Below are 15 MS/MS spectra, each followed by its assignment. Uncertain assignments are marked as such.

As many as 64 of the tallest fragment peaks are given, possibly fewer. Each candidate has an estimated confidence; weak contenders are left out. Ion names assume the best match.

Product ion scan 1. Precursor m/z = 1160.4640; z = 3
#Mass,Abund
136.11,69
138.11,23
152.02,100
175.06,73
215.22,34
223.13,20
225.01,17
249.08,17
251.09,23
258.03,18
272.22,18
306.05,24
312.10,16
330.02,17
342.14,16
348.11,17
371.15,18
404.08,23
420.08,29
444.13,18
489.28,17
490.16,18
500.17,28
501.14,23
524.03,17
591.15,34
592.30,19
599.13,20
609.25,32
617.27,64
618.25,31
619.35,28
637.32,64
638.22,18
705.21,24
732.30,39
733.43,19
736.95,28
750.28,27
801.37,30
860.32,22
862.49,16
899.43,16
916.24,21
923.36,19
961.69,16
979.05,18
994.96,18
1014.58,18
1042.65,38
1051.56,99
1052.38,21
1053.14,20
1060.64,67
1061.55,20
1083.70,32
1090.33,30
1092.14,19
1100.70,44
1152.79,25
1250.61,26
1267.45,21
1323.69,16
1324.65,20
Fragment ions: nothing assigned
Putative IDs: unidentified
Observed mass: 3478.370 Da

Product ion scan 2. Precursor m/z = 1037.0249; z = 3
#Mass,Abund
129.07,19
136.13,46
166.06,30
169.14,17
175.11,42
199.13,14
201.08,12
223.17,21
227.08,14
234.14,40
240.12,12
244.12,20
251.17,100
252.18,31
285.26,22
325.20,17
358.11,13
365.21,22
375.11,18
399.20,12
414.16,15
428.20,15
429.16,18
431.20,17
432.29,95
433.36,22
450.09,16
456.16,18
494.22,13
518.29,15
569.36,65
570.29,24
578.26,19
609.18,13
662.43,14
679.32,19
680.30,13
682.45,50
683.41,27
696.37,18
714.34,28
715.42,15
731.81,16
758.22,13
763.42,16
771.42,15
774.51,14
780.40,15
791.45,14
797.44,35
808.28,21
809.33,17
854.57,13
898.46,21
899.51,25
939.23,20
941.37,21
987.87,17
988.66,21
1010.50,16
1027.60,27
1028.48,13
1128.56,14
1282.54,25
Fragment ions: 175.11 [y1], 375.11 [y3], 432.29 [y4], 569.36 [y5], 285.26 [y5^2], 682.45 [y6], 797.44 [y7], 399.20 [y7^2], 898.46 [y8], 1027.60 [y9], 1128.56 [y10], 251.17 [b2], 365.21 [b3], 494.22 [b4], 679.32 [b6], 808.28 [b7], 1010.50 [y9-17], 223.17 [a2], 780.40 [y7-17 or a7], 433.36 [y4 M+1], 570.29 [y5 M+1], 683.41 [y6 M+1]
Putative IDs: {"LHNENAEMDS[Phospho]DSS[Phospho]S[Phospho]S[Phospho]GTETDLHGSLR": 0.15, "LHNENAEMDS[Phospho]DS[Phospho]S[Phospho]S[Phospho]SGTETDLHGSLR": 0.15, "LHNENAEMDS[Phospho]DS[Phospho]SS[Phospho]S[Phospho]GTETDLHGSLR": 0.15, "LHNENAEMDS[Phospho]DS[Phospho]S[Phospho]SS[Phospho]GTETDLHGSLR": 0.15}
Too few site-determining ions to place the modification firmly.
Observed mass: 3108.053 Da

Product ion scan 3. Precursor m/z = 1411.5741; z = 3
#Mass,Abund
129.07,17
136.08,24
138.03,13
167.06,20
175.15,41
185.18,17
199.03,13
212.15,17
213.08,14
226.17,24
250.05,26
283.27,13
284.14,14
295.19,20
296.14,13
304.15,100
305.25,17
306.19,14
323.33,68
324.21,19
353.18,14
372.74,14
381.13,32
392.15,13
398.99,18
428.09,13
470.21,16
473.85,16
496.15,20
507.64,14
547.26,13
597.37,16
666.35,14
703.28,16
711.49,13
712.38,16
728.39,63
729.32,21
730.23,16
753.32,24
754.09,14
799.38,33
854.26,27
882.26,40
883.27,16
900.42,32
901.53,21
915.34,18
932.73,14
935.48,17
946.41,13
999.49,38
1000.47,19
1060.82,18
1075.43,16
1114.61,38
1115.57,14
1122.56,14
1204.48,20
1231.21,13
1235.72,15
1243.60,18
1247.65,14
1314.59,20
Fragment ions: nothing assigned
Putative IDs: no peptide assigned
Observed mass: 4231.700 Da

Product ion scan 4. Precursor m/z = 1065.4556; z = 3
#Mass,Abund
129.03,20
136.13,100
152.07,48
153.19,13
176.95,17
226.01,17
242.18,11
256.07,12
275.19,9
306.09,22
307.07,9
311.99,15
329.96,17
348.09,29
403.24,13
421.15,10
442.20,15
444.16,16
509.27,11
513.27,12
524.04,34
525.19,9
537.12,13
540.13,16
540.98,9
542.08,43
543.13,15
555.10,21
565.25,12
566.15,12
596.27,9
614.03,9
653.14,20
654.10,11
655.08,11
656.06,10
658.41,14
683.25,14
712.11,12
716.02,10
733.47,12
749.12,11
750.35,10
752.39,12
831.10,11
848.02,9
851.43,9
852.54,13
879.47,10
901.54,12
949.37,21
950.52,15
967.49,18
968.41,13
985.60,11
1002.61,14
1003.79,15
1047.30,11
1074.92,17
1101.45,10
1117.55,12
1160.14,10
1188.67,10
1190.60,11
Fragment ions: 275.19 [y2], 403.24 [y3], 658.41 [y6], 901.54 [y8], 1002.61 [y9], 1117.55 [y10], 1188.67 [y11], 1074.92 [y22^2], 242.18 [b2], 712.11 [b6], 879.47 [b7], 1047.30 [b9], 1003.79 [b20^2], 565.25 [b5-18], 566.15 [b5-17], 949.37 [b9-98], 524.04 [b10-98^2 or b9^2], 950.52 [b9-98 M+1]
Putative IDs: {"KLS[Phospho]SSES[Phospho]PAPDTGSSAASGEADTSRPGTQQK": 0.35, "KLSS[Phospho]SES[Phospho]PAPDTGSSAASGEADTSRPGTQQK": 0.25, "KLSSS[Phospho]ES[Phospho]PAPDTGSSAASGEADTSRPGTQQK": 0.15}
Too few site-determining ions to place the modification firmly.
Observed mass: 3193.345 Da

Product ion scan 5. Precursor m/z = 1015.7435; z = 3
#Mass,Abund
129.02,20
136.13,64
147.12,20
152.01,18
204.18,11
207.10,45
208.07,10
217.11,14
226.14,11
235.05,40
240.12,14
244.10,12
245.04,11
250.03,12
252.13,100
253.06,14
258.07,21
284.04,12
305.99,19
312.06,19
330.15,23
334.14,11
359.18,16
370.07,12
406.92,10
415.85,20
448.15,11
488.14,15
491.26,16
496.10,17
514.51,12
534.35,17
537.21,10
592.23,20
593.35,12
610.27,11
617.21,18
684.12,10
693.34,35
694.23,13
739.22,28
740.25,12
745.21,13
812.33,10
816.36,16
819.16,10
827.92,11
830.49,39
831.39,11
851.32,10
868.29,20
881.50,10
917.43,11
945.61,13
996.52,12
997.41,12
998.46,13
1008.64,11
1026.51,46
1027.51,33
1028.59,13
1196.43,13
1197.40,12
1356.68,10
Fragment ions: 147.12 [y1], 491.26 [y4], 693.34 [y6], 830.49 [y7], 415.85 [y7^2], 1026.51 [y9], 252.13 [b2], 496.10 [b4], 610.27 [b5], 739.22 [b6], 370.07 [b6^2], 868.29 [b7], 996.52 [b8], 534.35 [b9^2], 1196.43 [b10], 235.05 [b2-17], 851.32 [b7-17], 592.23 [y5 or b5-18], 694.23 [y6 M+1], 740.25 [b6 M+1], 831.39 [y7 M+1], 1027.51 [y9 M+1], 1197.40 [b10 M+1]
Putative IDs: {"HNPFNEEQAETASS[Phospho]DTT[Phospho]PVHTTSQEK": 0.30, "HNPFNEEQAETAS[Phospho]SDTT[Phospho]PVHTTSQEK": 0.25, "HNPFNEEQAETASSDT[Phospho]T[Phospho]PVHTTSQEK": 0.15, "HNPFNEEQAET[Phospho]ASSDTT[Phospho]PVHTTSQEK": 0.10}
Too few site-determining ions to place the modification firmly.
Observed mass: 3044.209 Da

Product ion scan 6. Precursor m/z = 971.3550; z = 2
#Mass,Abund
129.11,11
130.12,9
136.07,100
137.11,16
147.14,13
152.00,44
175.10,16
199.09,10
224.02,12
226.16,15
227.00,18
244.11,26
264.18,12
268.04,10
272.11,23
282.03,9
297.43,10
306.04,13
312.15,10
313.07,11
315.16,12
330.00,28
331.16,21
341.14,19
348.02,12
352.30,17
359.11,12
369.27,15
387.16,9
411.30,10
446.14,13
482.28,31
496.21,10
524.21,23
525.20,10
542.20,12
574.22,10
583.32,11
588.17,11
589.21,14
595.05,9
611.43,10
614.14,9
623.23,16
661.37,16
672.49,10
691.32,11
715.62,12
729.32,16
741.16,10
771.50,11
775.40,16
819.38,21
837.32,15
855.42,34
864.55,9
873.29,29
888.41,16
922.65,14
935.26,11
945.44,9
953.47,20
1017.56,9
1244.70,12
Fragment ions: 147.14 [y1], 244.11 [y2], 331.16 [y3], 446.14 [y4], 574.22 [y5], 661.37 [y6], 775.40 [y7], 888.41 [y8], 1017.56 [y9], 129.11 [y1-18], 226.16 [y2-18], 315.16 [b4-98]
Putative IDs: {"SASS[Phospho]DT[Phospho]SEELNSQDSPK": 0.35, "SAS[Phospho]SDT[Phospho]SEELNSQDSPK": 0.20, "S[Phospho]ASSDT[Phospho]SEELNSQDSPK": 0.20, "S[Phospho]AS[Phospho]SDTSEELNSQDSPK": 0.05}
Too few site-determining ions to place the modification firmly.
Observed mass: 1940.695 Da

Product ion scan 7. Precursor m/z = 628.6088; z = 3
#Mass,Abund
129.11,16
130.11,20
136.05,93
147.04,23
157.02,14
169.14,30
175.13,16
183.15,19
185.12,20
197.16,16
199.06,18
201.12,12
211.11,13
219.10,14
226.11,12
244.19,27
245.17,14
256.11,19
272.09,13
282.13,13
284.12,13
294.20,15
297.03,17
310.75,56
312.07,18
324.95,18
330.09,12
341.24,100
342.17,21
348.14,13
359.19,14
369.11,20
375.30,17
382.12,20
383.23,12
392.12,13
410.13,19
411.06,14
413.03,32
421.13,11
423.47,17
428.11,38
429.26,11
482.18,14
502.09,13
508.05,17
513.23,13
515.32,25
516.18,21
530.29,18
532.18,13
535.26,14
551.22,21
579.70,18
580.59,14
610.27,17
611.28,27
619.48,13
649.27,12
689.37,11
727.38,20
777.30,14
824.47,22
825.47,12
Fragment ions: 147.04 [y1], 244.19 [y2], 341.24 [y3], 428.11 [y4], 515.32 [y5], 727.38 [y7], 824.47 [y8], 413.03 [y8^2], 185.12 [b2], 129.11 [y1-18], 130.11 [y1-17], 369.11 [b4-98], 649.27 [b6-98], 530.29 [b10-98^2], 482.18 [b5-98 or b9-98^2], 429.26 [y4 M+1], 825.47 [y8 M+1]
Putative IDs: {"SPS[Phospho]DLS[Phospho]PESPVLSSPPK": 0.35, "S[Phospho]PSDLS[Phospho]PESPVLSSPPK": 0.25, "SPSDLS[Phospho]PES[Phospho]PVLSSPPK": 0.15, "SPS[Phospho]DLSPES[Phospho]PVLSSPPK": 0.10}
Too few site-determining ions to place the modification firmly.
Observed mass: 1882.805 Da

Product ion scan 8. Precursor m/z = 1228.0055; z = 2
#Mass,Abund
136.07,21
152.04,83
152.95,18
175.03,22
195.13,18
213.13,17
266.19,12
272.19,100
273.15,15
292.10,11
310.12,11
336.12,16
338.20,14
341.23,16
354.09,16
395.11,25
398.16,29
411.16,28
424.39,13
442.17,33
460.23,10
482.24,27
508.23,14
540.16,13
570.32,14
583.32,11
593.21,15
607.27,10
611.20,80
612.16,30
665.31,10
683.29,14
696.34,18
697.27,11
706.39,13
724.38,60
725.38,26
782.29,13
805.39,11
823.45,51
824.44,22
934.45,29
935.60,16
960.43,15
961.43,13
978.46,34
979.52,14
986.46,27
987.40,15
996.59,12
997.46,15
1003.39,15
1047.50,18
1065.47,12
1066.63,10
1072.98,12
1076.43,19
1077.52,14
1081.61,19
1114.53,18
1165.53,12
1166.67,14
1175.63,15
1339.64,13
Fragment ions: 175.03 [y1], 272.19 [y2], 540.16 [y4], 978.46 [y8], 354.09 [b3], 411.16 [b4], 482.24 [b5], 611.20 [b6], 724.38 [b7], 986.46 [b9], 1114.53 [b10], 341.23 [y3-98], 442.17 [y4-98], 1076.43 [y10-98], 336.12 [b3-18], 593.21 [b6-18], 706.39 [b7-18], 805.39 [b8-18], 583.32 [a6], 696.34 [a7], 823.45 [b8 or b15-98^2], 960.43 [y8-18 or b18-98^2], 136.07 [Imm-Y], 612.16 [b6 M+1], 725.38 [b7 M+1], 987.40 [b9 M+1]
Putative IDs: {"TDHGAEIVYKS[Phospho]PVVS[Phospho]GDTS[Phospho]PR": 0.85, "TDHGAEIVY[Phospho]KS[Phospho]PVVSGDTS[Phospho]PR": 0.05}
Too few site-determining ions to place the modification firmly.
PTMs: phosphorylation on S11, phosphorylation on S15 and phosphorylation on S19
Error: +2.4 ppm
Bond coverage: 11 of 20
Observed mass: 2453.996 Da

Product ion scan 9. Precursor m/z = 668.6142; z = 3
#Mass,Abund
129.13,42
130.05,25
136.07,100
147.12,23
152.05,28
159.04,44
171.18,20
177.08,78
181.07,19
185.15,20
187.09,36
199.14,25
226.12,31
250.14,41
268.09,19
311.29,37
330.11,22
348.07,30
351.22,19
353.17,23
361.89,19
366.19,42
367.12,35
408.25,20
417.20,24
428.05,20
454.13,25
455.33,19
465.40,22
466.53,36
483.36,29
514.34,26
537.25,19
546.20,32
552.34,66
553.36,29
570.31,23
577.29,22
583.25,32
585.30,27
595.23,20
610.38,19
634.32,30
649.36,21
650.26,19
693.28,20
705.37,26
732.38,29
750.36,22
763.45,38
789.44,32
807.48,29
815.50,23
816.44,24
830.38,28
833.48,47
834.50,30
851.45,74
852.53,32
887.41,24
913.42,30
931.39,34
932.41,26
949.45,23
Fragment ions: 177.08 [y2], 226.12 [b2], 483.36 [b5], 949.45 [b9], 366.19 [b4-18], 552.34 [b6-98], 750.36 [b8-98], 830.38 [b8-18], 851.45 [b9-98], 553.36 [b6-98 M+1], 852.53 [b9-98 M+1]
Putative IDs: {"KPASVS[Phospho]PTTPTS[Phospho]PTEGEAS": 0.40, "KPASVSPTT[Phospho]PTS[Phospho]PTEGEAS": 0.10, "KPASVSPT[Phospho]TPTS[Phospho]PTEGEAS": 0.10, "KPASVS[Phospho]PTTPT[Phospho]SPTEGEAS": 0.05}
Too few site-determining ions to place the modification firmly.
Observed mass: 2002.821 Da

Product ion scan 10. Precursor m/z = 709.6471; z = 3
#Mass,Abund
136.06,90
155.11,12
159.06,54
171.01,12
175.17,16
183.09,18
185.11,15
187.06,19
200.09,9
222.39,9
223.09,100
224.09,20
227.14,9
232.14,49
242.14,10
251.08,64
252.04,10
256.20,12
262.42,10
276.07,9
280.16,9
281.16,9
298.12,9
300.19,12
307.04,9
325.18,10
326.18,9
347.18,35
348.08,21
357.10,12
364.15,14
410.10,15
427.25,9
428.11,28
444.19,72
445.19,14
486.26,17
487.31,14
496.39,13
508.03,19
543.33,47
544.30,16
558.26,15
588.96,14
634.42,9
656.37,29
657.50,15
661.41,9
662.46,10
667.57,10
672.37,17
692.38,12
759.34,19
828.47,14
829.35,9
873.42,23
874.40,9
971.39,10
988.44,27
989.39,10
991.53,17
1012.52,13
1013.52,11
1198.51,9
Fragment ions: nothing assigned
Putative IDs: no peptide assigned
Observed mass: 2125.919 Da

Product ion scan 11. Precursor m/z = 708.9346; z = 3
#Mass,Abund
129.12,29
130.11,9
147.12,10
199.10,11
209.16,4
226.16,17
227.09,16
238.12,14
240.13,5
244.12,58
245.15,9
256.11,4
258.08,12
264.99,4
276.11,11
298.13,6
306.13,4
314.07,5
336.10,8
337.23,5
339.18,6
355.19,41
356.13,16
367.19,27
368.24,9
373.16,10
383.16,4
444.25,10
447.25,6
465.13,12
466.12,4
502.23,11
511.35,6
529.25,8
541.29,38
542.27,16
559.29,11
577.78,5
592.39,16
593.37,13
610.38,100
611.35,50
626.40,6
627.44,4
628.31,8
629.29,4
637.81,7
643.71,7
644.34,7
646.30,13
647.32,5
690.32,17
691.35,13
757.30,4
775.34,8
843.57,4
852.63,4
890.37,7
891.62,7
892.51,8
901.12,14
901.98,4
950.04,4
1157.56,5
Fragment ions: 147.12 [y1], 276.11 [y2], 502.23 [y4], 559.29 [y5], 646.30 [y6], 775.34 [y7], 890.37 [y8], 226.16 [b2], 355.19 [b3], 529.25 [b5], 129.12 [y1-18], 258.08 [y2-18], 541.29 [y5-18], 757.30 [y7-18], 950.04 [y17-98^2], 209.16 [b2-17], 628.31 [y6-18 or y11-98^2], 647.32 [y6 M+1]
Putative IDs: {"KPESSKDS[Phospho]S[Phospho]EDESGPEEK": 0.25, "KPES[Phospho]SKDSS[Phospho]EDESGPEEK": 0.20, "KPESS[Phospho]KDSS[Phospho]EDESGPEEK": 0.20, "KPESS[Phospho]KDS[Phospho]SEDESGPEEK": 0.15}
Too few site-determining ions to place the modification firmly.
Observed mass: 2123.782 Da

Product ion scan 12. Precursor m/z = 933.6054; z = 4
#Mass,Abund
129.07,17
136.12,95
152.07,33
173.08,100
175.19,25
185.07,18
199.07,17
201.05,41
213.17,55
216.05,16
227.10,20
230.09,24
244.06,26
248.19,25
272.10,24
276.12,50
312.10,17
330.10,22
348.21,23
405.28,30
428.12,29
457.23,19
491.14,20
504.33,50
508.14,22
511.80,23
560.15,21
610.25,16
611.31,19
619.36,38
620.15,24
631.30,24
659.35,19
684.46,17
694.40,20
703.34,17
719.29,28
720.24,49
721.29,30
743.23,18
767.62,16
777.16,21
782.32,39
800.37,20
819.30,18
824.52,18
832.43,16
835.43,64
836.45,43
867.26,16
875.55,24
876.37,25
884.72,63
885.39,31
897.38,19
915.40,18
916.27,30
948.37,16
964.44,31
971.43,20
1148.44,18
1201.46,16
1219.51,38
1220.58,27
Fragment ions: nothing assigned
Putative IDs: not identified
Observed mass: 3730.392 Da

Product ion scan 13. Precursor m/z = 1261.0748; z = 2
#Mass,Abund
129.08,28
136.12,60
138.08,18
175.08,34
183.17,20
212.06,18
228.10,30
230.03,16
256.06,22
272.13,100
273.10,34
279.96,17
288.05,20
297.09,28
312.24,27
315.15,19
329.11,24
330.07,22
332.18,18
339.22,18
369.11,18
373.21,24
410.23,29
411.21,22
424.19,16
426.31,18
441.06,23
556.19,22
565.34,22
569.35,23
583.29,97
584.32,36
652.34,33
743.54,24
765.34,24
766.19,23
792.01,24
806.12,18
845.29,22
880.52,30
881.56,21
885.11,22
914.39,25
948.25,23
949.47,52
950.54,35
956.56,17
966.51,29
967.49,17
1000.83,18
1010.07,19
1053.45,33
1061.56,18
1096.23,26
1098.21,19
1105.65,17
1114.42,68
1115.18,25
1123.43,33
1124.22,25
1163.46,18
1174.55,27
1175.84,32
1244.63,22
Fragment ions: 175.08 [y1], 272.13 [y2], 373.21 [y3], 583.29 [y5], 228.10 [b2], 315.15 [b3], 743.54 [b7], 565.34 [y5-18], 652.34 [y6-98], 765.34 [y7-98], 880.52 [y8-98], 297.09 [b3-18], 410.23 [b4-18], 966.51 [b9-18], 1053.45 [b10-98], 956.56 [a9], 584.32 [y5 M+1], 881.56 [y8-98 M+1]
Putative IDs: {"VQSLEGEKLS[Phospho]PKS[Phospho]DIS[Phospho]PLTPR": 0.95}
PTMs: phosphorylation on S10, phosphorylation on S13 and phosphorylation on S16
Error: +1.4 ppm
Bond coverage: 7 of 20
Observed mass: 2520.135 Da

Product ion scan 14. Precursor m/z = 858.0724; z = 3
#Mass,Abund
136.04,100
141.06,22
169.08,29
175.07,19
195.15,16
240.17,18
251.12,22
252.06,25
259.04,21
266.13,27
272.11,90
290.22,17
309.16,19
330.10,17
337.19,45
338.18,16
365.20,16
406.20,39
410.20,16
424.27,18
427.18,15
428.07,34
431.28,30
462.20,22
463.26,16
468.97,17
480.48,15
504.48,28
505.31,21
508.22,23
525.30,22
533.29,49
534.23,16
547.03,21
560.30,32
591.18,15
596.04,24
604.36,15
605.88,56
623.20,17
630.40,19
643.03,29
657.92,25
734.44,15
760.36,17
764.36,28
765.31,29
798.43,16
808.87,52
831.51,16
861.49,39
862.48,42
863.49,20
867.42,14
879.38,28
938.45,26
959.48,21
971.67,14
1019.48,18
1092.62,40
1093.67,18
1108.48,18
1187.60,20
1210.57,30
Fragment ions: 175.07 [y1], 272.11 [y2], 623.20 [y5], 765.31 [y7], 862.48 [y8], 959.48 [y9], 760.36 [y15^2], 808.87 [y16^2], 169.08 [b2], 266.13 [b3], 533.29 [b6], 630.40 [b7], 798.43 [b9], 604.36 [b14^2], 508.22 [y4-18], 525.30 [y5-98], 764.36 [y8-98], 861.49 [y9-98], 938.45 [b11-18], 547.03 [b13-18^2], 141.06 [a2], 971.67 [y21-98^2 or y20^2], 534.23 [b6 M+1], 863.49 [y8 M+1]
Putative IDs: {"APPGPLPPAASPGPPAAS[Phospho]PPAAPSS[Phospho]PR": 0.85, "APPGPLPPAASPGPPAAS[Phospho]PPAAPS[Phospho]SPR": 0.10}
Too few site-determining ions to place the modification firmly.
PTMs: phosphorylation on S18 and phosphorylation on S25
Error: +1.2 ppm
Bond coverage: 14 of 26
Observed mass: 2571.195 Da

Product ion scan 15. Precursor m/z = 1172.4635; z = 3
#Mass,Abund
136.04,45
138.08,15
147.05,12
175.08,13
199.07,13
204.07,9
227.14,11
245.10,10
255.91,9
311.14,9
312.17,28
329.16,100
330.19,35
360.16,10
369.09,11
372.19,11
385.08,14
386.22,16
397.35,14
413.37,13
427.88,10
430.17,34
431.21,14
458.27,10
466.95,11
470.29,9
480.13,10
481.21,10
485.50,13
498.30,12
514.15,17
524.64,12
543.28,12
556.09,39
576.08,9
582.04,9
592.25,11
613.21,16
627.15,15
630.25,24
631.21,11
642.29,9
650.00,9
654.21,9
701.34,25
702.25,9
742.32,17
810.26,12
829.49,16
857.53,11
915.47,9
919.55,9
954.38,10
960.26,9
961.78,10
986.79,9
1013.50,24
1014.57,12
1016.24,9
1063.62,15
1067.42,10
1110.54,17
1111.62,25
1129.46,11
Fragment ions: nothing assigned
Putative IDs: no confident match
Observed mass: 3514.369 Da

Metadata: The origin of the sample is Mus musculus. Acquisition was done on Orbitrap Fusion Lumos. Low-resolution MS/MS; allow 0.5 m/z on fragment masses.